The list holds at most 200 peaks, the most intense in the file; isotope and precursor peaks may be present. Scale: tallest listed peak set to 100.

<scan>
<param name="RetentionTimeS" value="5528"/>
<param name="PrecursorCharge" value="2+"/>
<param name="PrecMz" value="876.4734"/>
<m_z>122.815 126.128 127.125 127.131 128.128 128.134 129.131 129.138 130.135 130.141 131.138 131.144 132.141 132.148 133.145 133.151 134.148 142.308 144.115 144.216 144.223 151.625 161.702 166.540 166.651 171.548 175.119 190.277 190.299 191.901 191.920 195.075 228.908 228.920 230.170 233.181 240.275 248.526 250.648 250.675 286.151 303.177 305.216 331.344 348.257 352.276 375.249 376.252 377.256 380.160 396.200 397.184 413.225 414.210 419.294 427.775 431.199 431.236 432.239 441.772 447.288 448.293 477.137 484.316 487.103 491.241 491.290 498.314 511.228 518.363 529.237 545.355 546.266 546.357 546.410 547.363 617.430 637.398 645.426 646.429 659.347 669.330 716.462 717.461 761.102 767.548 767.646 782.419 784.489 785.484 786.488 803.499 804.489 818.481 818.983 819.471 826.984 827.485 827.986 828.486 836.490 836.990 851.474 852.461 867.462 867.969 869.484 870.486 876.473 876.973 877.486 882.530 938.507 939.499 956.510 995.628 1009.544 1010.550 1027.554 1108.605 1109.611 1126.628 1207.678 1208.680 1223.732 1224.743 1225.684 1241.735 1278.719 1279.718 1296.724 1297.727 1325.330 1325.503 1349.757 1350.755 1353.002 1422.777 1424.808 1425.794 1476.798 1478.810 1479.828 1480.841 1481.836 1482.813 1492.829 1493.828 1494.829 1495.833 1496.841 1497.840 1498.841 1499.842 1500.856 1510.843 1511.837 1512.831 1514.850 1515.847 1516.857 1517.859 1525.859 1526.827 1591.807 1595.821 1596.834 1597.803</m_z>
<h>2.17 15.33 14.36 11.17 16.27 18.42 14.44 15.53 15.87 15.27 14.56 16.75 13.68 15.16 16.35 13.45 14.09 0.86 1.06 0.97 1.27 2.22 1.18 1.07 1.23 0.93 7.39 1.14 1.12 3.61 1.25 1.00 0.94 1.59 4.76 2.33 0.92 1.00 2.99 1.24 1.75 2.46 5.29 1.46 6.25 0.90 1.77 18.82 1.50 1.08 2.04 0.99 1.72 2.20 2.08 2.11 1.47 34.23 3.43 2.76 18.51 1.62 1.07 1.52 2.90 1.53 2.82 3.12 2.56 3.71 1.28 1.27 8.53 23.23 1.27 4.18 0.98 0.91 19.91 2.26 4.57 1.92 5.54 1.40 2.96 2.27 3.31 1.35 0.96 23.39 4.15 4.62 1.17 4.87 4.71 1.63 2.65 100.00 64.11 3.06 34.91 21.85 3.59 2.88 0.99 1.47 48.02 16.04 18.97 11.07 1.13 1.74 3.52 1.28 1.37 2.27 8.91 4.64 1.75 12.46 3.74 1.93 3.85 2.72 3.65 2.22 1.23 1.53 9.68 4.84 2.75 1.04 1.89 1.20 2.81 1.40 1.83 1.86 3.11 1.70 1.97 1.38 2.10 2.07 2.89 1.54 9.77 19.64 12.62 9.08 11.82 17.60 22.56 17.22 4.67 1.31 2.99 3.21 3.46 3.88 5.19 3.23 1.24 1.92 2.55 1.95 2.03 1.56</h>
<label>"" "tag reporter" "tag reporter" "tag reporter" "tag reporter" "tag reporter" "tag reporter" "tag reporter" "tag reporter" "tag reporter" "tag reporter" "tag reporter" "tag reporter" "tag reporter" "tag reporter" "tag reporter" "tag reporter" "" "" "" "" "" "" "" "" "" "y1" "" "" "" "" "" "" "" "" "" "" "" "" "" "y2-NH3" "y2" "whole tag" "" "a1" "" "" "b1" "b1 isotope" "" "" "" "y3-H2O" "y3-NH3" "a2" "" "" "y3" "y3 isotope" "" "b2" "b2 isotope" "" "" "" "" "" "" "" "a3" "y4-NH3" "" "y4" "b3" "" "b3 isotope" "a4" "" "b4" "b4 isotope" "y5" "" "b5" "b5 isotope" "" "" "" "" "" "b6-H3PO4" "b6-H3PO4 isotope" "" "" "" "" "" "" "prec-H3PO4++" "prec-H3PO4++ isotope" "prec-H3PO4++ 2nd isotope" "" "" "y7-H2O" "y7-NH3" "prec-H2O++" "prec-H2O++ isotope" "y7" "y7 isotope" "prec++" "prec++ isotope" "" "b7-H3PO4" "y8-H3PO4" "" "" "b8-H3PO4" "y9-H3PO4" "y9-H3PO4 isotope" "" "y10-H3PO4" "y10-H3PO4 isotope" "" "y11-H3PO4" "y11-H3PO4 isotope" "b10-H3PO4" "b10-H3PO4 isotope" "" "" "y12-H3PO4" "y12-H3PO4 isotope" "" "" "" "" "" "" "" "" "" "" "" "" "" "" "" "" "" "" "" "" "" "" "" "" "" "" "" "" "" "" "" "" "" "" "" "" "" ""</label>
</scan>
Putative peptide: (+304.21)-AAVVAS(+79.97)PLLDQQR (0.99)
Precursor mass error: +1.1 ppm
Matched intensity: 69%
Backbone bonds with an ion: 11 of 12
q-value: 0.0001
From protein: Zinc finger CCCH domain-containing protein 13 (Zc3h13, E9Q784)
Neutral mass: 1750.932 Da

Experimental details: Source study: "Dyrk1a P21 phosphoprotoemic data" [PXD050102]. The sample was taken from Mus musculus. The sample: material: whole brain; time: postnatal day 21; extract: phosphopeptide immunoaffinity enrichment. The digestion used trypsin. Acquisition: HCD on Orbitrap Fusion.